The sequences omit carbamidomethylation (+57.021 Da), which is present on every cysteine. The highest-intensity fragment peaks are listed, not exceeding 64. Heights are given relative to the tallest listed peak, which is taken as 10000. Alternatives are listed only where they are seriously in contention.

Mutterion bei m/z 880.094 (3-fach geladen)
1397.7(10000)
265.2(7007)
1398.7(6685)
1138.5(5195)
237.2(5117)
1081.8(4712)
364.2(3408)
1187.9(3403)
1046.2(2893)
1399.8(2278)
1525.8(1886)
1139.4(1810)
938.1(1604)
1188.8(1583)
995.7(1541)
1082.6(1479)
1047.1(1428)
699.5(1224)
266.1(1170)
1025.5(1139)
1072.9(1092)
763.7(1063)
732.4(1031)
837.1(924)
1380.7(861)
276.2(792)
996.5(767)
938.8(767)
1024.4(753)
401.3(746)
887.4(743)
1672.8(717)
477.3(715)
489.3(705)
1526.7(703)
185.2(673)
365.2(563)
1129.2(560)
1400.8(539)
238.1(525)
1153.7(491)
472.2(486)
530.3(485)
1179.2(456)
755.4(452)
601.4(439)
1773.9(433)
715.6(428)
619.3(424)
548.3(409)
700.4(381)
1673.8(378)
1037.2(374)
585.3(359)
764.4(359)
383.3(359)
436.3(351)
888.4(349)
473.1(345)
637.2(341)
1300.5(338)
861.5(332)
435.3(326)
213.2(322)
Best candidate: TYVIATDTTFKPFEYENEKGER
Confidence: 0.99
Not ruled out: nothing close
Modifications: none | Precursor neutral mass: 2637.260 Da | Residues whose order the peaks leave open: T1-Y2, N17-E18, K19-R22
Assigned peaks:
1397.7(10000) = y11
265.2(7007) = b2
1398.7(6685) = y11 M+1
1138.5(5195) = y19++
237.2(5117) = a2
1081.8(4712) = y18++
364.2(3408) = b3
1187.9(3403) = y20++
1046.2(2893) = y17++
1399.8(2278) = unknown
1525.8(1886) = y12
1139.4(1810) = unknown
938.1(1604) = y15++
1188.8(1583) = unknown
995.7(1541) = y16++
1082.6(1479) = unknown
1047.1(1428) = unknown
699.5(1224) = y11++
266.1(1170) = unknown
1025.5(1139) = unknown
1072.9(1092) = y18-NH3++ or y18-H2O++
763.7(1063) = y12++
732.4(1031) = y6
837.1(924) = y13++
1380.7(861) = y11-NH3
276.2(792) = unknown
996.5(767) = unknown
938.8(767) = unknown
1024.4(753) = y8
401.3(746) = unknown
887.4(743) = y14++
1672.8(717) = y13
477.3(715) = b4
489.3(705) = y4
1526.7(703) = y12 M+1
185.2(673) = unknown
365.2(563) = b3 M+1
1129.2(560) = y19-H2O++
1400.8(539) = unknown
238.1(525) = unknown
1153.7(491) = y9
472.2(486) = y4-NH3
530.3(485) = b5-H2O
1179.2(456) = unknown
755.4(452) = unknown
601.4(439) = y5-NH3
1773.9(433) = y14
715.6(428) = unknown
619.3(424) = unknown
548.3(409) = b5
700.4(381) = unknown
1673.8(378) = y13 M+1
1037.2(374) = unknown
585.3(359) = unknown
764.4(359) = b7
383.3(359) = unknown
436.3(351) = unknown
888.4(349) = unknown
473.1(345) = unknown
637.2(341) = unknown
1300.5(338) = y10
861.5(332) = y7
435.3(326) = unknown
213.2(322) = unknown

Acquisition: The sample: organism: enrichment culture (Acetobacterium wieringae and Comamonas sp.); material: cells; medium: H2/bicarbonate minimal medium; treatment: isoprene; time: 10 days. Enzyme: trypsin. Measured on Orbitrap Fusion Lumos (HCD). The fragment scans are low resolution (about ±0.5 m/z).